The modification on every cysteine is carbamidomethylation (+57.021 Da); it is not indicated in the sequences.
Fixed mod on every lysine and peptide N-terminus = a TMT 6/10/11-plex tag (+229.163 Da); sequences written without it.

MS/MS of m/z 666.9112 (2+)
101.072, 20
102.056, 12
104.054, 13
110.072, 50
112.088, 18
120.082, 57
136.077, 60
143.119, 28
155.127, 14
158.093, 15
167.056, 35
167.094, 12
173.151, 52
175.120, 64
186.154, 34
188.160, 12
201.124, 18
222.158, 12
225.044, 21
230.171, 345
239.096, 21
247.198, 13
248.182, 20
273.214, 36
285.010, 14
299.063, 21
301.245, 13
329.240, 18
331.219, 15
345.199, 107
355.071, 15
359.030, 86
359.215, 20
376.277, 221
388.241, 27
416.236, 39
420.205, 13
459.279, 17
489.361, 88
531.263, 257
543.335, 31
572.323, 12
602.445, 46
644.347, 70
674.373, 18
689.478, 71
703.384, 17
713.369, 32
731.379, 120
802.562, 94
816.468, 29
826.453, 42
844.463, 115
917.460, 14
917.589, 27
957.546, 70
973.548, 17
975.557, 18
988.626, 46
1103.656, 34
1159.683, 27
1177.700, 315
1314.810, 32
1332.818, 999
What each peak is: 230.171 is cleaved tag, 345.199 is b1, 376.277 is y1, 388.241 is a2, 416.236 is b2, 489.361 is y2, 531.263 is b3, 602.445 is y3, 644.347 is b4, 689.478 is y4, 703.384 is a5, 713.369 is b5-H2O, 731.379 is b5, 802.562 is y5, 816.468 is a6, 826.453 is b6-H2O, 844.463 is b6, 917.589 is y6, 957.546 is b7, 988.626 is y7, 1332.818 is prec
Ranking: {"DADLSLIK": "99%"}
PTMs: only the fixed ones; Molecular formula: C54[13C]8H107N11[15N]2O18; Error: +0.9 ppm; Backbone bonds with an ion: 7 of 7; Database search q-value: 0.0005; Protein match: Ketol-acid reductoisomerase (NADP(+)) (ilvC, Q0KCU2); Location: 8-15; Precursor neutral mass: 1331.808 Da; Stretches of unproven order: none

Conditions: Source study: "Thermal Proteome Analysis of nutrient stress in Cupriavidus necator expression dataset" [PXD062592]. The sample material stems from Cupriavidus necator H16. Sample conditions: strain: H16; material: cells. Cleavage enzyme: trypsin. Acquisition was done on Q Exactive. Charge deconvolution was applied to those fragments whose charge was readable.